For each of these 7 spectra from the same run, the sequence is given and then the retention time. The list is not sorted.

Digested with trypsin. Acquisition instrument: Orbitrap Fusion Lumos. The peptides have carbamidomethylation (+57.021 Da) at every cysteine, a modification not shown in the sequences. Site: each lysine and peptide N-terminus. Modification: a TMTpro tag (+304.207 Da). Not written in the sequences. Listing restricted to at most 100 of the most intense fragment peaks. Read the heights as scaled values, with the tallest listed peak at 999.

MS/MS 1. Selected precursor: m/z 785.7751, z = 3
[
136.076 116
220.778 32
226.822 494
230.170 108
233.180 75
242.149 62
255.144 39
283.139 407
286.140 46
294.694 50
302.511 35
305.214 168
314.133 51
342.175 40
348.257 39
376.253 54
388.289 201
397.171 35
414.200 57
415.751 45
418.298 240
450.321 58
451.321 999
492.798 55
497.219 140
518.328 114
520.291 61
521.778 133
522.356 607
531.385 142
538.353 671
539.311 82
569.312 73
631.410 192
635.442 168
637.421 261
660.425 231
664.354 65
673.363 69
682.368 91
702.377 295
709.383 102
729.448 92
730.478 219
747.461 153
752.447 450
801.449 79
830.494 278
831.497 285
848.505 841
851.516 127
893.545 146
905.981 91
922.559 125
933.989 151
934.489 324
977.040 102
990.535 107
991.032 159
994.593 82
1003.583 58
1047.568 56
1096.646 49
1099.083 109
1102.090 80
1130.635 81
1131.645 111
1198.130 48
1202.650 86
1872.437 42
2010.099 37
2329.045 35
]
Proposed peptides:
* ILESTPGQMTAAVDVSK (99%)
Peak identities: [(451.321, "y1"), (538.353, "y2"), (637.421, "y3"), (752.447, "y4"), (851.516, "y5"), (922.559, "y6"), (418.298, "b1"), (531.385, "b2"), (660.425, "b3"), (747.461, "b4"), (848.505, "b5"), (1130.635, "b8"), (539.311, "y8-NH3(2+)"), (729.448, "b4-H2O"), (830.494, "b5-H2O"), (242.149, "AAV internal"), (283.139, "PGQ internal"), (286.140, "STP internal"), (305.214, "intact tag"), (831.497, "b5-H2O 13C"), (1131.645, "b8 13C")]
Recorded at 76.0 min

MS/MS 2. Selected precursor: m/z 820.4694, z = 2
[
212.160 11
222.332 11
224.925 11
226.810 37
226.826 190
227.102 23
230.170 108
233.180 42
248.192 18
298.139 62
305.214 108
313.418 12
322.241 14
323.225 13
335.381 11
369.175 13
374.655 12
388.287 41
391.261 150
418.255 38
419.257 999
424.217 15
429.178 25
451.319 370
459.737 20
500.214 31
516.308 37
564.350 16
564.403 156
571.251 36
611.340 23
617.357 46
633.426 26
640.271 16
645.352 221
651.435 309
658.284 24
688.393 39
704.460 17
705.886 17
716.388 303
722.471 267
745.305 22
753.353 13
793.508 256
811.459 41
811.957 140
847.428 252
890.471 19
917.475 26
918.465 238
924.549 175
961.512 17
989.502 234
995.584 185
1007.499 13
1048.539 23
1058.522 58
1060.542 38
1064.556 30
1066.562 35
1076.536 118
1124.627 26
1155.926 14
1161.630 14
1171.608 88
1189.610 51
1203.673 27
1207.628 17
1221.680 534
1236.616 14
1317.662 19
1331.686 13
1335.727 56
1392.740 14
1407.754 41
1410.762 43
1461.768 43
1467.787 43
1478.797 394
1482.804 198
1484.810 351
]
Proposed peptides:
* NPEAMAASLK (99%)
Peak identities: [(451.319, "y1"), (564.403, "y2"), (651.435, "y3"), (722.471, "y4"), (793.508, "y5"), (924.549, "y6"), (995.584, "y7"), (1124.627, "y8"), (1221.680, "y9"), (611.340, "y9(2+)"), (419.257, "b1"), (516.308, "b2"), (645.352, "b3"), (716.388, "b4"), (847.428, "b5"), (918.465, "b6"), (989.502, "b7"), (1076.536, "b8"), (1189.610, "b9"), (633.426, "y3-H2O"), (704.460, "y4-H2O"), (1203.673, "y9-H2O"), (1058.522, "b8-H2O"), (1171.608, "b9-H2O"), (391.261, "a1"), (617.357, "a3"), (688.393, "a4"), (890.471, "a6"), (961.512, "a7"), (1048.539, "a8"), (1161.630, "a9"), (811.459, "prec-H2O(2+)"), (811.957, "prec-NH3(2+)"), (227.102, "PE internal"), (298.139, "PEA internal"), (429.178, "PEAM internal"), (500.214, "PEAMA internal"), (571.251, "PEAMAA internal"), (305.214, "intact tag")]
Recorded at 65.9 min

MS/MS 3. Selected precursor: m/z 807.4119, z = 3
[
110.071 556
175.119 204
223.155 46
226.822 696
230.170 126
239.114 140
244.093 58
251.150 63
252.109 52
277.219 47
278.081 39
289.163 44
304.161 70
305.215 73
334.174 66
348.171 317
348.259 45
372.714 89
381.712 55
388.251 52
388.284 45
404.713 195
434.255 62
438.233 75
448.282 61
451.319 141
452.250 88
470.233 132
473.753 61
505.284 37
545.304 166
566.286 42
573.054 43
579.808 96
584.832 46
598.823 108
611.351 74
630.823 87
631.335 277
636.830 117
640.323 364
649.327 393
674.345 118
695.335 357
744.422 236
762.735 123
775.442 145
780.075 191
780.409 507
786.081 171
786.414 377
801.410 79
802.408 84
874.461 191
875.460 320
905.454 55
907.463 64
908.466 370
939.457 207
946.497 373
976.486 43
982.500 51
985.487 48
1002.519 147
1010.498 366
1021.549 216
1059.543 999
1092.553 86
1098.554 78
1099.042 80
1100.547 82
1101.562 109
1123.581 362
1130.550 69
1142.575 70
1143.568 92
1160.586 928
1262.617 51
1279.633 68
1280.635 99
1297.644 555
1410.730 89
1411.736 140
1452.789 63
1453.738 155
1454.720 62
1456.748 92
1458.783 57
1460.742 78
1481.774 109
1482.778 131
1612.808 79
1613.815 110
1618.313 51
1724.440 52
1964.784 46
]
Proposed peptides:
* M(ox)NELMALHTGQSLEQIER (99%)
Peak identities: [(175.119, "y1"), (304.161, "y2"), (545.304, "y4"), (674.345, "y5"), (874.461, "y7"), (1002.519, "y8"), (1059.543, "y9"), (1160.586, "y10"), (1297.644, "y11"), (649.327, "y11(2+)"), (1410.730, "y12"), (1481.774, "y13"), (1612.808, "y14"), (452.250, "b1"), (566.286, "b2"), (695.335, "b3"), (939.457, "b5"), (1010.498, "b6"), (1123.581, "b7"), (630.823, "b8(2+)"), (985.487, "y8-NH3"), (1142.575, "y10-H2O"), (1143.568, "y10-NH3"), (1279.633, "y11-H2O"), (640.323, "y11-H2O(2+)"), (976.486, "y17-NH3(2+)"), (631.335, "b3-CH4SO"), (744.422, "b4-CH4SO"), (875.460, "b5-CH4SO"), (946.497, "b6-CH4SO"), (982.500, "a6"), (786.081, "prec-CH4SO(3+)"), (801.410, "prec-H2O(3+)"), (223.155, "LH-CO internal"), (239.114, "HT internal"), (244.093, "NE internal"), (251.150, "LH internal"), (110.071, "H immonium"), (305.215, "intact tag"), (786.414, "prec-CH4SO(3+) 13C"), (1280.635, "y11-H2O 13C"), (1411.736, "y12 13C"), (1482.778, "y13 13C"), (1613.815, "y14 13C")]
Recorded at 65.8 min

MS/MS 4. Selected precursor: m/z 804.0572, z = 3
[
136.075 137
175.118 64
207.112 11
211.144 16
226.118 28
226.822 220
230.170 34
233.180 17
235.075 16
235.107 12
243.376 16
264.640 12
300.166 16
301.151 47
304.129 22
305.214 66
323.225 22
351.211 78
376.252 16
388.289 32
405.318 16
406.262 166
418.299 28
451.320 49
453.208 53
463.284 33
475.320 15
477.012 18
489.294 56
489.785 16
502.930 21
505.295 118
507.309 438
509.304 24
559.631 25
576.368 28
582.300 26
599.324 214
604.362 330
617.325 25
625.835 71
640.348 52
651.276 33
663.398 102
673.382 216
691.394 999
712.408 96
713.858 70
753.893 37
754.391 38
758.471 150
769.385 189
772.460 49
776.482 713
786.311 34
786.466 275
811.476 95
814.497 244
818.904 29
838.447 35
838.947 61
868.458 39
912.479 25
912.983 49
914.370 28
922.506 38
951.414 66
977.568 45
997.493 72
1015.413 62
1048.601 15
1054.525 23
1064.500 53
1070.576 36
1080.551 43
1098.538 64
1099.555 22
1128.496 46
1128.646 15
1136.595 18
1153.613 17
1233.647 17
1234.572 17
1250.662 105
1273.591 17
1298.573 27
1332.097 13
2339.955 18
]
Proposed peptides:
* AEVPLYASM(ox)LTQAM(ox)DYDR (99%)
Peak identities: [(175.118, "y1"), (453.208, "y3"), (786.311, "y6"), (914.370, "y7"), (1015.413, "y8"), (1128.496, "y9"), (376.252, "b1"), (505.295, "b2"), (604.362, "b3"), (814.497, "b5"), (977.568, "b6"), (1048.601, "b7"), (651.276, "y5-CH4SO"), (951.414, "y8-CH4SO"), (1064.500, "y9-CH4SO"), (1298.573, "y11-CH4SO"), (576.368, "a3"), (136.075, "Y immonium"), (305.214, "intact tag")]
Recorded at 72.7 min

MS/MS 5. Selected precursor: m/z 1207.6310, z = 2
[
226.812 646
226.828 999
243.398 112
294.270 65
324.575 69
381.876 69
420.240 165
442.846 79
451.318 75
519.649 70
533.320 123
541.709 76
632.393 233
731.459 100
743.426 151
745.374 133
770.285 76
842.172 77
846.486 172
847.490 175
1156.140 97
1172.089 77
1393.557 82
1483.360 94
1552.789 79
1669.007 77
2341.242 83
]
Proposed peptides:
* DLVVDMGQFYAQYEK (99%)
Peak identities: [(451.318, "y1"), (743.426, "y3"), (420.240, "b1"), (533.320, "b2"), (632.393, "b3"), (731.459, "b4"), (846.486, "b5"), (847.490, "b5 13C")]
Recorded at 86.5 min

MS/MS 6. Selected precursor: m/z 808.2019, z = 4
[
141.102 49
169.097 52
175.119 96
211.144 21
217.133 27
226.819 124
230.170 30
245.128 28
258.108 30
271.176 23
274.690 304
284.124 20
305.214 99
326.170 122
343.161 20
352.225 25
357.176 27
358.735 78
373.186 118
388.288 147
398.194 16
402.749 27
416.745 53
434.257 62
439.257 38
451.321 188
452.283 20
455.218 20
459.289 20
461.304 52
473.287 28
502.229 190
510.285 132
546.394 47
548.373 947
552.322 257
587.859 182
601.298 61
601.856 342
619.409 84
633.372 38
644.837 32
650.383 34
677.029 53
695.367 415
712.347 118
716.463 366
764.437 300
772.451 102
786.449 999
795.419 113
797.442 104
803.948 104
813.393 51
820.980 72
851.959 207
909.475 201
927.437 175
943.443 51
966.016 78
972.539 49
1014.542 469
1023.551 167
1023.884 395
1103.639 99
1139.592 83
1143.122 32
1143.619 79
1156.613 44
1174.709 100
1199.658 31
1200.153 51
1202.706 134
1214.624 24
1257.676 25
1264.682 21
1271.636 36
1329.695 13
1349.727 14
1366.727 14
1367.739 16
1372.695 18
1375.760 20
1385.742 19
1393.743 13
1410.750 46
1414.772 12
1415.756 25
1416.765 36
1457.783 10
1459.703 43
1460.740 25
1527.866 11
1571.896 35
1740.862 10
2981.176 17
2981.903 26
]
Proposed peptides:
* RIEELTGVPIDIISTGPDRTETMILR (99%)
Peak identities: [(175.119, "y1"), (633.372, "y5"), (510.285, "y8(2+)"), (644.837, "y11(2+)"), (695.367, "y12(2+)"), (795.419, "y14(2+)"), (851.959, "y15(2+)"), (909.475, "y16(2+)"), (966.016, "y17(2+)"), (1014.542, "y18(2+)"), (1199.658, "y22(2+)"), (352.225, "b3(2+)"), (416.745, "b4(2+)"), (473.287, "b5(2+)"), (1103.639, "b7"), (552.322, "b7(2+)"), (1202.706, "b8"), (601.856, "b8(2+)"), (650.383, "b9(2+)"), (1527.866, "b11"), (764.437, "b11(2+)"), (820.980, "b12(2+)"), (1349.727, "b22(2+)"), (271.176, "y2-NH3"), (1214.624, "y10-NH3"), (1271.636, "y11-NH3"), (1372.695, "y12-NH3"), (1174.709, "a8"), (803.948, "prec-NH3(4+)"), (326.170, "PID internal"), (343.161, "STGP internal"), (439.257, "PIDI internal"), (502.229, "DRTE internal"), (305.214, "intact tag"), (1200.153, "y22(2+) 13C")]
Recorded at 85.0 min

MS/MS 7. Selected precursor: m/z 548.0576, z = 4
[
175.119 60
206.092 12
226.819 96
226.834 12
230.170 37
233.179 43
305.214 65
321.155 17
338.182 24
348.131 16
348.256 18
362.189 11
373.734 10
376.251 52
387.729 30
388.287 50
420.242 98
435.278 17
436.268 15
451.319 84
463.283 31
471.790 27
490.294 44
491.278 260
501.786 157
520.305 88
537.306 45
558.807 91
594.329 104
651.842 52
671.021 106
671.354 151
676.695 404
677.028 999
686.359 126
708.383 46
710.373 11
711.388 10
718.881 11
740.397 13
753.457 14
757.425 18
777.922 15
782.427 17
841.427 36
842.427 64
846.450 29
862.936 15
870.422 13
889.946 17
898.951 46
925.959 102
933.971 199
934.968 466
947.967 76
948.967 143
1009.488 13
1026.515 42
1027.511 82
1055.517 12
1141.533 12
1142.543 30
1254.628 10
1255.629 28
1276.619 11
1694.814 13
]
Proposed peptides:
* ANQRLDNMATKYR (99%)
Peak identities: [(175.119, "y1"), (338.182, "y2"), (436.268, "y4(2+)"), (471.790, "y5(2+)"), (537.306, "y6(2+)"), (594.329, "y7(2+)"), (651.842, "y8(2+)"), (708.383, "y9(2+)"), (376.251, "b1"), (490.294, "b2"), (387.729, "b4(2+)"), (501.786, "b6(2+)"), (558.807, "b7(2+)"), (710.373, "b10(2+)"), (321.155, "y2-NH3"), (753.457, "y3-NH3"), (777.922, "y10-NH3(2+)"), (757.425, "b4-NH3"), (348.256, "a1"), (305.214, "intact tag")]
Recorded at 46.4 min